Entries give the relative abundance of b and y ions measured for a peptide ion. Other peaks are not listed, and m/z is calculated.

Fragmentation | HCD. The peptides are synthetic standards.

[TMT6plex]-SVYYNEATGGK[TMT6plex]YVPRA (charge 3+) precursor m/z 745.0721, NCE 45
[
246.156 = 0.030 (y2);
317.202 = 1.000 (b1);
343.209 = 0.290 (y3);
416.271 = 0.720 (b2);
442.277 = 0.070 (y4);
579.334 = 0.560 (b3);
589.348 = 0.030 (y9++);
605.341 = 0.040 (y5);
624.867 = 0.010 (y10++);
742.397 = 0.190 (b4);
814.938 = 0.010 (b11++);
856.440 = 0.130 (b5);
985.483 = 0.060 (b6);
1056.520 = 0.020 (b7);
1076.641 = 0.030 (y8);
1157.568 = 0.010 (b8);
1177.689 = 0.040 (y9);
1248.726 = 0.030 (y10);
1271.611 = 0.010 (b10);
1377.769 = 0.010 (y11);
1491.812 = 0.010 (y12)
]

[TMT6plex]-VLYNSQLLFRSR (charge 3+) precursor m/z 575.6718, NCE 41
[
175.119 = 0.380 (y1);
209.630 = 0.010 (y3++);
262.151 = 0.230 (y2);
283.164 = 0.040 (y4++);
329.239 = 0.530 (b1);
339.706 = 0.060 (y5++);
396.248 = 0.060 (y6++);
418.252 = 0.040 (y3);
442.323 = 1.000 (b2);
460.277 = 0.040 (y7++);
503.793 = 0.070 (y8++);
560.815 = 0.050 (y9++);
565.320 = 0.110 (y4);
605.386 = 0.720 (b3);
642.346 = 0.110 (y10++);
678.405 = 0.140 (y5);
698.888 = 0.240 (y11++);
719.429 = 0.480 (b4);
775.948 = 0.080 (b11++);
791.489 = 0.100 (y6);
806.461 = 0.230 (b5);
919.547 = 0.050 (y7);
934.520 = 0.190 (b6);
1006.579 = 0.040 (y8);
1047.604 = 0.050 (b7);
1120.622 = 0.050 (y9);
1160.688 = 0.020 (b8);
1283.686 = 0.030 (y10);
1396.770 = 0.020 (y11)
]

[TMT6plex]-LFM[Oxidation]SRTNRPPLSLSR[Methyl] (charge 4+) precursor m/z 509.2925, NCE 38
[
189.135 = 0.560 (y1);
276.167 = 0.140 (y2);
343.254 = 0.430 (b1);
343.713 = 0.060 (y6++);
385.560 = 0.040 (y10+++);
389.251 = 0.140 (y3);
392.240 = 0.420 (y7++);
417.899 = 0.120 (b8+++);
437.593 = 0.400 (y11+++);
440.749 = 0.070 (b5++);
466.604 = 0.210 (y12+++);
470.290 = 0.080 (y8++);
476.283 = 1.000 (y4);
490.323 = 0.580 (b2);
527.312 = 0.440 (y9++);
548.295 = 0.100 (b7++);
549.306 = 0.080 (b12+++);
577.836 = 0.650 (y10++);
587.001 = 0.060 (b13+++);
589.367 = 0.240 (y5);
616.012 = 0.100 (b14+++);
626.345 = 0.220 (b8++);
637.358 = 0.080 (b3);
686.420 = 0.350 (y6);
783.472 = 0.460 (y7)
]